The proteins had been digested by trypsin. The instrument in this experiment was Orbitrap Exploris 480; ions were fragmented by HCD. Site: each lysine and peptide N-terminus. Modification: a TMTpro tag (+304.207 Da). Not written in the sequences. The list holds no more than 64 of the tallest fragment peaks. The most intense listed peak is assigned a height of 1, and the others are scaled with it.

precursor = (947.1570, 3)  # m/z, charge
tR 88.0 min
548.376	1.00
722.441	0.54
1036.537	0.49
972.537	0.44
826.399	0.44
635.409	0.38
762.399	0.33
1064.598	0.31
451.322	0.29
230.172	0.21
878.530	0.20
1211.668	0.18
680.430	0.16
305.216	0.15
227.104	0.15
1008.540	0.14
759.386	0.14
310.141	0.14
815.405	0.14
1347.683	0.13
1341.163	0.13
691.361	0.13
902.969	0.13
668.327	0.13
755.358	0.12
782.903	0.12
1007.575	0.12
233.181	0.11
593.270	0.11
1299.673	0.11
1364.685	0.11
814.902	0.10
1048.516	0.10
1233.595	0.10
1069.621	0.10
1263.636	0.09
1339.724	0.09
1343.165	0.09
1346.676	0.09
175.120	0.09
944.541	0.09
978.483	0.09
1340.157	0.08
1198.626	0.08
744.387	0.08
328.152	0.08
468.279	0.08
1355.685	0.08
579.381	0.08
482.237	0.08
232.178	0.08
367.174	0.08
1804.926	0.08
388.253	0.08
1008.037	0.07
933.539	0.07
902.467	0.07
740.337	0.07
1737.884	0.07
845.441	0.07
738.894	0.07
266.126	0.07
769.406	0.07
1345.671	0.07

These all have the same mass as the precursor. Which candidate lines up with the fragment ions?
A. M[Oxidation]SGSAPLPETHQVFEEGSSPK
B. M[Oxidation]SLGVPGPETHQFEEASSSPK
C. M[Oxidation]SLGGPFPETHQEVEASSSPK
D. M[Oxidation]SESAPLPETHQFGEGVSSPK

The answer is M[Oxidation]SESAPLPETHQFGEGVSSPK, option D.

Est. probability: 99%
Assignments:
* 451.322 = y1 +K
* 548.376 = y2 +P
* 635.409 = y3 +S
* 722.441 = y4 +S
* 878.530 = y6 +GV
* 1007.575 = y7 +E
* 1064.598 = y8 +G
* 1211.668 = y9 +F
* 1339.724 = y10 +Q
* 738.894 = y11++ +H
* 902.467 = y14++ +PET
* 668.327 = b3 +M[Oxidation]SE
* 755.358 = b4 +S
* 826.399 = b5 +A
* 1036.537 = b7 +PL
* 814.902 = b12++
* 691.361 = b4-CH4SO
* 762.399 = b5-CH4SO
* 972.537 = b7-CH4SO
* 1198.626 = b9-CH4SO
* 1299.673 = b10-CH4SO
* 1345.671 = b10-H2O
* 1008.540 = a7
* 227.104 = internal PE
* 266.126 = internal HQ
* 310.141 = internal PET-H2O
* 328.152 = internal PET
* 367.174 = internal THQ
* 593.270 = internal PETHQ
* 740.337 = internal PETHQF
* 305.216 = intact tag
* 815.405 = b12++ iso1
* 902.969 = y14++ iso1
* 1346.676 = b10-H2O iso1
* 1347.683 = b10-H2O iso2